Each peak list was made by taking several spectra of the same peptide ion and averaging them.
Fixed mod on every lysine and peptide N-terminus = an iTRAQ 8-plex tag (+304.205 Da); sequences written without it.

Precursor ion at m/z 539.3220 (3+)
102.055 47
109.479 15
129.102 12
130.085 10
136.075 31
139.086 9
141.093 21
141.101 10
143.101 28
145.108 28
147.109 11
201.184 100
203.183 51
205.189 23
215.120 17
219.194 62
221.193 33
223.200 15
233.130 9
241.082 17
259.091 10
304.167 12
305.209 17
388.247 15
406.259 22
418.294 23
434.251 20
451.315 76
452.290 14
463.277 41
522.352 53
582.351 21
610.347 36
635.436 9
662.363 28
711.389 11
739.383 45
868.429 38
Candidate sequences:
* TGFEEILAK: almost certain, 99%
Formula: C60[13C]14H122N16[15N]2O21 | Theoretical neutral mass: 1614.9442 Da | Share of listed intensity explained: 40% | Cleavages seen: 8 of 8 | Order taken from the database: none
Fragment ions: y1+ 451.315, y2+ 522.352, y3+ 635.436, b1+ 406.259, b2+ 463.277, b3+ 610.347, b4+ 739.383, b5+ 868.429, a3+ 582.351, a4+ 711.389, Imm-E 102.055, tag ion 305.209

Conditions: Species: Arabidopsis thaliana. The peptide ions were fragmented by HCD.